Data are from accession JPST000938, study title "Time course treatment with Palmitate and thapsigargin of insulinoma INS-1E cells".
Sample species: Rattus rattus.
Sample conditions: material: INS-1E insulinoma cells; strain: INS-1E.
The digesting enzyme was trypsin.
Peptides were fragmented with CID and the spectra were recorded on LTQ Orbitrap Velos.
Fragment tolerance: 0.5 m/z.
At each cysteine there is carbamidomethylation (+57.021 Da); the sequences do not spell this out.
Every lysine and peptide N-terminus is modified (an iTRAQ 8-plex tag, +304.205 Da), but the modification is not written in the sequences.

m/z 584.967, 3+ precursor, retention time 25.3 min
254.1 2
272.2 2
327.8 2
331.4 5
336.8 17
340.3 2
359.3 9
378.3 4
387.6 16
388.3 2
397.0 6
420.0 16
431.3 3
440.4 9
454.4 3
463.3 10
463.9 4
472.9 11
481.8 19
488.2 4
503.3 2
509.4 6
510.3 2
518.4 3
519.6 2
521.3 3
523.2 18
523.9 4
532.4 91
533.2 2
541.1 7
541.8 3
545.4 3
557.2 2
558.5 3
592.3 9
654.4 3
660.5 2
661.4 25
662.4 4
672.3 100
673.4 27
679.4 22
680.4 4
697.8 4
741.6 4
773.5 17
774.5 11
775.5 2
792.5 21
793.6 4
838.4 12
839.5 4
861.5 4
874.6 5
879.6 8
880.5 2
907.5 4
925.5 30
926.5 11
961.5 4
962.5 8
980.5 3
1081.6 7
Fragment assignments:
y2	272.2
y6++	336.8
y3	359.3
y7++	387.6
b6++	440.4
y4	488.2
b2-H2O	503.3
b2	521.3
b8-H2O++	532.4
b3	592.3
y6-H2O	654.4
b4-H2O	661.4
b4-H2O isotope	662.4
y6	672.3
y6 isotope	673.4
b4	679.4
b4 isotope	680.4
b12++	741.6
y7	773.5
b5	792.5
b5 isotope	793.6
b6-H2O	861.5
y8	874.6
b6	879.6
b6 isotope	880.5
y9	961.5
b7-H2O	962.5
b7	980.5
b8	1081.6
Top hit: DTASLSTTPSESPR
Confidence: 99%
Alternative assignments: none found
Modified residues: only the fixed ones
Elemental formula: C65[13C]7H121N20[15N]O29
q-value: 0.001
From protein: Gephyrin (Gphn, Q03555)
Neutral mass: 1751.879 Da